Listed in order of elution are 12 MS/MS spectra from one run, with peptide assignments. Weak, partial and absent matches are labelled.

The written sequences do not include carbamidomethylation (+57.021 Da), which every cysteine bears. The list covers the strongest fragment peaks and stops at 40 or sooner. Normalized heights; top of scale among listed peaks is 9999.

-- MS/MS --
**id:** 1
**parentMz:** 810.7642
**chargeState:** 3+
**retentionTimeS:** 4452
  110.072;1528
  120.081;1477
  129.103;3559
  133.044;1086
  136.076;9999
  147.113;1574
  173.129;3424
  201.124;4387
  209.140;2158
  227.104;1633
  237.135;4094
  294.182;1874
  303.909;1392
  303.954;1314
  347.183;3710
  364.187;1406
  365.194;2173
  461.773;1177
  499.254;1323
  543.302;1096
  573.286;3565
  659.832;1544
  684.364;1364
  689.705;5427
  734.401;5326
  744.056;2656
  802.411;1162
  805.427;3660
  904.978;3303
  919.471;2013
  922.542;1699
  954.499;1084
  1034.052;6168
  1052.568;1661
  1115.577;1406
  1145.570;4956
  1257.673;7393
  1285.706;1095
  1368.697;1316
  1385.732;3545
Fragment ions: 120.081 -> Imm-F; 129.103 -> y1-H2O; 136.076 -> Imm-Y; 147.113 -> y1; 173.129 -> a2; 201.124 -> b2; 227.104 -> int PE; 294.182 -> y2; 364.187 -> b3; 499.254 -> int PEGSK; 573.286 -> y10 2+; 689.705 -> y19 3+; 744.056 -> y20 3+; 805.427 -> y7; 919.471 -> y8; 1034.052 -> y19 2+; 1115.577 -> y20 2+; 1145.570 -> y10; 1285.706 -> b12
Suggested sequence: SLYPEGSKPVKVPENPPSMVFK 0.90
Chemical formula: C112H176N26O32S; Explained intensity: 56%; Protein: Transgelin (Tagln, P37804); Termini: one end was not made by the enzyme

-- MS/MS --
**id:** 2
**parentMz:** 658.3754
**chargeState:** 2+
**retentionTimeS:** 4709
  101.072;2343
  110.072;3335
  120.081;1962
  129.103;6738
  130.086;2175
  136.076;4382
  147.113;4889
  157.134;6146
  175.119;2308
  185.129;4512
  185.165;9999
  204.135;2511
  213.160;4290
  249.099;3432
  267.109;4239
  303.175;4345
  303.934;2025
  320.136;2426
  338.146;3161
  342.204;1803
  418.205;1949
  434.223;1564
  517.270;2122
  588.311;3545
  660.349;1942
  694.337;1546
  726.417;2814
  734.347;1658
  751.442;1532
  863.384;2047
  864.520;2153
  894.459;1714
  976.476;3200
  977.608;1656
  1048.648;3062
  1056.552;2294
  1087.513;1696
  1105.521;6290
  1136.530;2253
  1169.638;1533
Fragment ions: 110.072 -> Imm-H; 129.103 -> y1-H2O; 130.086 -> y1-NH3; 136.076 -> Imm-Y; 147.113 -> y1; 249.099 -> b2-H2O; 267.109 -> b2; 320.136 -> b3-H2O; 338.146 -> b3; 751.442 -> y7; 864.520 -> y8; 977.608 -> y9; 1048.648 -> y10
Suggested sequence: EHALLAYTLGVK with an M+1 precursor 0.90
Chemical formula: C61H99N15O17; Explained intensity: 35%

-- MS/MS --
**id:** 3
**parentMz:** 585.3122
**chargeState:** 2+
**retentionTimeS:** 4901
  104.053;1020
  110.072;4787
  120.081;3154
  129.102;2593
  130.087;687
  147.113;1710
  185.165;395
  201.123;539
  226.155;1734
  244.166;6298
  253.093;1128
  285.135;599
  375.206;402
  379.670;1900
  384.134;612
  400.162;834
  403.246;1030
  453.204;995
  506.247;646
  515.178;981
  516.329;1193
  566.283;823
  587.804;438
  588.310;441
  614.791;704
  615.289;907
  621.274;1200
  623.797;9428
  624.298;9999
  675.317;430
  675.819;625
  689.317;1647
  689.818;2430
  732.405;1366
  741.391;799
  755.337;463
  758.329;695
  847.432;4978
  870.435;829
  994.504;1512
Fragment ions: 201.123 -> b2; 615.289 -> b6; 741.391 -> y7; 870.435 -> y8
Suggested sequence: LSVEADIN[Ammonia-loss]GLR 0.35; none of these 0.65

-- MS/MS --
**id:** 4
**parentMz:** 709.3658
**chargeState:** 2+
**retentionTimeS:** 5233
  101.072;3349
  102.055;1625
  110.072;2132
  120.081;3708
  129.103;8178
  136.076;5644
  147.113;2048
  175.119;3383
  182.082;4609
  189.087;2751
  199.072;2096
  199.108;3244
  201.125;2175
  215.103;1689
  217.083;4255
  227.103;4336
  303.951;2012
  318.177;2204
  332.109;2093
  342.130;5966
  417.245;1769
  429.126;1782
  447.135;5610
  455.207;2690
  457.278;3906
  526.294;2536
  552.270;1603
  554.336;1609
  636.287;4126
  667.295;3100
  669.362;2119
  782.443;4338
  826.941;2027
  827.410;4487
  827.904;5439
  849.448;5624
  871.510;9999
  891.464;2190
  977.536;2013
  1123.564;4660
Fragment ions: 102.055 -> Imm-E; 136.076 -> Imm-Y; 182.082 -> y1; 199.108 -> b2-NH3; 342.130 -> int PED; 457.278 -> b5; 552.270 -> int PDLPE; 554.336 -> b6; 636.287 -> y5; 667.295 -> int PDLPED; 669.362 -> b7; 782.443 -> b8; 1123.564 -> b11
Suggested sequence: SKGLAPDLPEDLY 0.99
Chemical formula: C64H100N14O22; Explained intensity: 33%; Protein: Small ribosomal subunit protein uS15 (Rps13, P62301); Termini: one end was not made by the enzyme

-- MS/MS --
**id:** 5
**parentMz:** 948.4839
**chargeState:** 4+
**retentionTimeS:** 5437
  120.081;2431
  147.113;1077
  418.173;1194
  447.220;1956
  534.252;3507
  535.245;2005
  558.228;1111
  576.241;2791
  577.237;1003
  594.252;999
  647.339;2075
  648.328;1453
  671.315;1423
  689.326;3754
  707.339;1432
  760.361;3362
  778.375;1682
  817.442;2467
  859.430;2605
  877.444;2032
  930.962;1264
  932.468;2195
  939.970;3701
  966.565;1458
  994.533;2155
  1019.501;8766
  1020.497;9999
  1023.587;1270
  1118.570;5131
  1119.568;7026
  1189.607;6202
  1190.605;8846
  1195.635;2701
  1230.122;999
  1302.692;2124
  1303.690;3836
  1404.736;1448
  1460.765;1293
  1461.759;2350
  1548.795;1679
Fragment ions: 120.081 -> Imm-F; 147.113 -> y1; 418.173 -> b5-H2O; 576.241 -> b7-H2O; 594.252 -> b7; 689.326 -> b8-H2O; 707.339 -> b8; 760.361 -> b9-H2O; 778.375 -> b9; 859.430 -> b10-H2O; 877.444 -> b10; 930.962 -> b20-NH3 2+
Suggested sequence: GGSFSGTLAVSDGLLSGNEKITM[Oxidation]QNLNDRLASYLDK with an M+3 precursor 0.55; none of these 0.45

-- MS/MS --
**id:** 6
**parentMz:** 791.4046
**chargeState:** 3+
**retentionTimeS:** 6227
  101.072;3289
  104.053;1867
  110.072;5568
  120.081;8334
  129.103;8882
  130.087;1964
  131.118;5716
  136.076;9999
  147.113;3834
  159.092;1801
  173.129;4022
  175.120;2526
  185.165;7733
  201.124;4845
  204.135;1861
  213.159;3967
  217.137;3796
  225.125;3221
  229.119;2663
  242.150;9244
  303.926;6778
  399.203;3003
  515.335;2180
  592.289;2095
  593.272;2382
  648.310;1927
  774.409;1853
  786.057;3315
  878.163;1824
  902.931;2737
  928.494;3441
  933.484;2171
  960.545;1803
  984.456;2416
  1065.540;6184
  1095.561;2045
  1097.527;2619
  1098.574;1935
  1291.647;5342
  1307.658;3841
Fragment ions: 101.072 -> Imm-Q; 104.053 -> Imm-M; 129.103 -> y1-H2O; 130.087 -> y1-NH3; 136.076 -> Imm-Y; 147.113 -> y1; 204.135 -> y2; 225.125 -> b2-NH3; 242.150 -> b2; 933.484 -> y16 2+; 1065.540 -> y18 2+; 1097.527 -> y9; 1307.658 -> y11
Suggested sequence: IQTYLESTKPIIDLYEEMGK with an M+1 precursor 0.85; none of these 0.15
Chemical formula: C107H171N23O35S; Explained intensity: 38%; Protein: UMP-CMP kinase (Cmpk1, Q9DBP5)

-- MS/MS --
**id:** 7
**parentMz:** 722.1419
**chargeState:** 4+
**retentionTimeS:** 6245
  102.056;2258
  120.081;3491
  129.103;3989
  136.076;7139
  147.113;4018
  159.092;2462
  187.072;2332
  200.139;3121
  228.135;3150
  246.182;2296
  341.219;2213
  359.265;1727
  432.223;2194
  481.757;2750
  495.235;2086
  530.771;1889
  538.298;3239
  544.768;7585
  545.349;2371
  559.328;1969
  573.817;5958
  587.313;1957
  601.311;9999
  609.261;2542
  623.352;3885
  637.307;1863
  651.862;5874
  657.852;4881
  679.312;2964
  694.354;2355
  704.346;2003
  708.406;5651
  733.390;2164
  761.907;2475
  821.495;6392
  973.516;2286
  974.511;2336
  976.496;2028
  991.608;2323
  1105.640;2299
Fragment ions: 102.056 -> Imm-E; 129.103 -> y1-H2O; 136.076 -> Imm-Y; 147.113 -> y1; 159.092 -> Imm-W; 187.072 -> int GE; 228.135 -> int AVG; 246.182 -> y2; 341.219 -> int LAVG; 359.265 -> y3; 432.223 -> b8 2+; 481.757 -> b9 2+; 538.298 -> b10 2+; 545.349 -> y4; 573.817 -> b11 2+; 623.352 -> b12 2+; 651.862 -> b13 2+; 708.406 -> y5; 733.390 -> b14 2+; 761.907 -> b15 2+; 821.495 -> y6; 991.608 -> y8; 1105.640 -> y9
Suggested sequence: TPDKVNHAVLAVGYGEQNGLLYWIVK with an M+1 precursor 0.95
Chemical formula: C134H206N34O37; Explained intensity: 59%; Protein: Pro-cathepsin H (Ctsh, P49935)

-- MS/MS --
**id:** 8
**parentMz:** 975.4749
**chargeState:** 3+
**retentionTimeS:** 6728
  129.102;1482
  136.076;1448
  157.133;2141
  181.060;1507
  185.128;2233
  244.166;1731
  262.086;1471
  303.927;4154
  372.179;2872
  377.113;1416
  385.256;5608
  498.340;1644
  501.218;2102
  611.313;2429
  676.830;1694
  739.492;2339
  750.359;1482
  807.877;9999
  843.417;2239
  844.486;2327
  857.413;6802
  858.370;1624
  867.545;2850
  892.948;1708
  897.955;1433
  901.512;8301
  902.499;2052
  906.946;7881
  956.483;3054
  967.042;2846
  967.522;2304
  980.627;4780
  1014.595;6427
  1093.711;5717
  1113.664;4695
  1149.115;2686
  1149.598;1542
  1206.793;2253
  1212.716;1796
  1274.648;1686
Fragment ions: 129.102 -> y1-H2O; 262.086 -> b2; 377.113 -> b3; 897.955 -> y16 2+; 1274.648 -> y23 2+
Suggested sequence: NM[Oxidation]DPLNDNVTSLLN[Deamidated]ASSDKFVADLWK 0.15; NM[Oxidation]DPLNDN[Deamidated]VTSLLNASSDKFVADLWK 0.05; NM[Oxidation]DPLN[Deamidated]DNVTSLLNASSDKFVADLWK 0.05; none of these 0.75
Too few site-determining ions to place the modification firmly.

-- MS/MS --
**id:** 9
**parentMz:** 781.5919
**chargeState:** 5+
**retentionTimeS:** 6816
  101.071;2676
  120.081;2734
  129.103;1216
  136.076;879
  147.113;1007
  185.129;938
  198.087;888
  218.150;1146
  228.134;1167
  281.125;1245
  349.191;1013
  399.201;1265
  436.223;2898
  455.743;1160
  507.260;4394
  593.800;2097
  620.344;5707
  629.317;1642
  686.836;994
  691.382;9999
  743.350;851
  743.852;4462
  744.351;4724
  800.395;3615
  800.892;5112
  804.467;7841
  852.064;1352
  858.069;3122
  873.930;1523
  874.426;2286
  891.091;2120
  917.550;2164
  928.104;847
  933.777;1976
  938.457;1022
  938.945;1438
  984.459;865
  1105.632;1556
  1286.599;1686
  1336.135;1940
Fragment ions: 101.071 -> Imm-Q; 120.081 -> Imm-F; 129.103 -> y1-H2O; 136.076 -> Imm-Y; 147.113 -> y1; 185.129 -> int LA; 218.150 -> y2; 228.134 -> int QV; 349.191 -> y3; 399.201 -> b7 2+; 436.223 -> y4; 455.743 -> b8 2+; 507.260 -> y5; 593.800 -> b10 2+; 620.344 -> y6; 629.317 -> b11 2+; 686.836 -> b12 2+; 691.382 -> y7; 744.351 -> b13 2+; 800.892 -> b14 2+; 804.467 -> y8; 858.069 -> b22 3+; 874.426 -> b15 2+; 891.091 -> b23 3+; 917.550 -> y9; 933.777 -> b24 3+; 938.945 -> b16 2+; 1105.632 -> y11; 1286.599 -> b22 2+; 1336.135 -> b23 2+
Suggested sequence: YGVKPHDIFEAN[Deamidated]DLFENTNHTQVQSTLLALASMAK 0.35; YGVKPHDIFEANDLFENTN[Deamidated]HTQVQSTLLALASMAK 0.30; YGVKPHDIFEANDLFEN[Deamidated]TNHTQVQSTLLALASMAK 0.20; none of these 0.15
Too few site-determining ions to place the modification firmly.
Protein: Calponin-1 (Cnn1, Q08091)

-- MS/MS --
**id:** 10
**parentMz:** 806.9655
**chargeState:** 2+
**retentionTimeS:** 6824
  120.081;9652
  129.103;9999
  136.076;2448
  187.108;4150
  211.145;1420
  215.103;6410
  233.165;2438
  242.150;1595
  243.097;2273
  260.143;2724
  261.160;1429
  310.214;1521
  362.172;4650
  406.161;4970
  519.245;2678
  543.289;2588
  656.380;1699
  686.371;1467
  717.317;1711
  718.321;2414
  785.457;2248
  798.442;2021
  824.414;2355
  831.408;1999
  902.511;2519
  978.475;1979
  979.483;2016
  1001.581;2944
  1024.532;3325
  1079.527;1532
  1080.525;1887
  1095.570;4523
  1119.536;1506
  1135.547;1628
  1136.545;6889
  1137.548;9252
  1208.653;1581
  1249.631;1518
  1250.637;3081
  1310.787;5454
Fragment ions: 120.081 -> Imm-F; 129.103 -> y1-H2O; 187.108 -> y2-NH3; 310.214 -> int PLV; 543.289 -> y7; 656.380 -> y8; 902.511 -> y10; 1001.581 -> y11; 1310.787 -> y14
Suggested sequence: MK[Carbamyl]PLVVFVLGGPGAGK 0.30; [Carbamyl]-MKPLVVFVLGGPGAGK 0.05; none of these 0.65
Too few site-determining ions to place the modification firmly.

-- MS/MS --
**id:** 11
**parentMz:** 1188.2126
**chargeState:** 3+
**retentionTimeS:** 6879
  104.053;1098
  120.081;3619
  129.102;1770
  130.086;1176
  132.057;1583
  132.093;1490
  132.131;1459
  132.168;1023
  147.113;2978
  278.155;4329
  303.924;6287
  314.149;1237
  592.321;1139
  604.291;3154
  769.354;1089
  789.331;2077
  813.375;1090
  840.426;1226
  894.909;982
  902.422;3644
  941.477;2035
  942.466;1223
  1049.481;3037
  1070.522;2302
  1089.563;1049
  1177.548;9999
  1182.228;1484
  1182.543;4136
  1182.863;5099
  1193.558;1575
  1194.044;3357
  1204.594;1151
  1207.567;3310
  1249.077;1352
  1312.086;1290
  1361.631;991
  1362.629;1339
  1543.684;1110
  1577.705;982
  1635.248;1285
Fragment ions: 104.053 -> Imm-M; 120.081 -> Imm-F; 129.102 -> y1-H2O; 130.086 -> y1-NH3; 147.113 -> y1; 278.155 -> y2; 592.321 -> y5; 604.291 -> y10 2+; 769.354 -> y13 2+; 789.331 -> b6; 840.426 -> y7; 902.422 -> b7; 941.477 -> y8; 1049.481 -> b8; 1070.522 -> y9; 1177.548 -> b9; 1182.228 -> p-H2O 3+; 1182.543 -> p-NH3 3+; 1193.558 -> y21 2+; 1207.567 -> y10; 1249.077 -> y22-NH3 2+; 1361.631 -> b11; 1362.629 -> b11 13C; 1577.705 -> b27-H2O 2+
Suggested sequence: [Formyl]-FRCPEALFQPSFLGMESCGIHETTFNSIMK 0.30; none of these 0.70

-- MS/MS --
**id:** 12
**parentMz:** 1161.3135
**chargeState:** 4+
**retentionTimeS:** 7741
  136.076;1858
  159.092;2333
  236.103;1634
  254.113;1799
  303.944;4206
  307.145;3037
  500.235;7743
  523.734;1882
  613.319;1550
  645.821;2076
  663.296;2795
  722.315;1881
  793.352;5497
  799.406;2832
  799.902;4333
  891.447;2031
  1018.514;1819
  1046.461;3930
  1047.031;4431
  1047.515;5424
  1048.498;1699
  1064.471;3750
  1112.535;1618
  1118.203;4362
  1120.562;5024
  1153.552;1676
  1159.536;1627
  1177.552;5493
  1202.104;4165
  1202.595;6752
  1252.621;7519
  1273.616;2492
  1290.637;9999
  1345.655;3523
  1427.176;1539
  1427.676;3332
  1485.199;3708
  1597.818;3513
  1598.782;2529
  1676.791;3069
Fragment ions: 136.076 -> Imm-Y; 159.092 -> Imm-W; 307.145 -> y2; 500.235 -> int PSSLD; 645.821 -> y10 2+; 663.296 -> int PSSLDY; 722.315 -> int PFTNFD; 793.352 -> b7; 799.406 -> y13 2+; 799.902 -> y13 2+ 13C; 1018.514 -> y17 2+; 1046.461 -> b10-H2O; 1047.031 -> y18 2+; 1064.471 -> b10; 1118.203 -> y28 3+; 1120.562 -> y19 2+; 1153.552 -> y9; 1159.536 -> b11-H2O; 1177.552 -> b11; 1202.104 -> y20 2+; 1202.595 -> y20 2+ 13C; 1252.621 -> y21 2+; 1273.616 -> b12-NH3; 1290.637 -> b12; 1345.655 -> y22 2+; 1427.176 -> y23 2+; 1427.676 -> y23 2+ 13C; 1597.818 -> y13; 1676.791 -> b30 2+
Suggested sequence: APFTNFDPSSLLPSSLDYWTYFGSLTHPPLHESVTW[Dioxidation]VICK 0.35; none of these 0.65

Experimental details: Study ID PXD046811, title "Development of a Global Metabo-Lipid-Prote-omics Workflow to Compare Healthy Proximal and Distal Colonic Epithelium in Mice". Sample source (organism): Mus musculus. Experimental condition: genotype: wild type; health: healthy. The protease used was trypsin. The spectra come from Q Exactive HF-X, and fragmentation was by HCD.